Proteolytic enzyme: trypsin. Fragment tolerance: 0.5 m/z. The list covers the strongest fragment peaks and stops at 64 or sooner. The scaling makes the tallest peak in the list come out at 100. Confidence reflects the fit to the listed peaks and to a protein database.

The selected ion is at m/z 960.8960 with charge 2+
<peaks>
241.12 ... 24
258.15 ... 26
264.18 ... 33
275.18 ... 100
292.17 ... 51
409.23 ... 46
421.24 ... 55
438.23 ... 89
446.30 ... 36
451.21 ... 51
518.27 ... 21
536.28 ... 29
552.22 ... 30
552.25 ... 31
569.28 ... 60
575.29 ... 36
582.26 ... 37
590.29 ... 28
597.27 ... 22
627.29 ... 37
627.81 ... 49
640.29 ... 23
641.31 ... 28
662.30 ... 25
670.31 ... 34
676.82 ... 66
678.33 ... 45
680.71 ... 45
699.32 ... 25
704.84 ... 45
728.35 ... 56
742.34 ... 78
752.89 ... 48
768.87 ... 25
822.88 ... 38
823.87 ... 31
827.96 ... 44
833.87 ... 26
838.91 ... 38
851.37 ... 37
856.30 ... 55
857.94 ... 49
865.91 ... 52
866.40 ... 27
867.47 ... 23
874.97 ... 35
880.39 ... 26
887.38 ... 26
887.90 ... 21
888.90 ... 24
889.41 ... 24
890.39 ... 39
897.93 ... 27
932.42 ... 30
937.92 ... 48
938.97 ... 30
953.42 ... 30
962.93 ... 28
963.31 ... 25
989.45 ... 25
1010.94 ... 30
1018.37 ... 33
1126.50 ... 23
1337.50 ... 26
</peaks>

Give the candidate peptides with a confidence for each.
GYVTDMQHYQEMYQQ - 99%

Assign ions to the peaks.
275.18 [y2], 438.23 [y3], 569.28 [y4], 989.45 [y7], 1126.50 [y8], 627.81 [y9++], 421.24 [b4], 536.28 [b5], 887.90 [b14++], 258.15 [y2-NH3], 552.22 [y4-NH3], 518.27 [b5-H2O], 292.17 [a3], 932.42 [b8 or y14++]

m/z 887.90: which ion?
mz=887.90; ion=b14++; description=the first 14 residues (GYVTDMQHYQEMYQ), charge 2+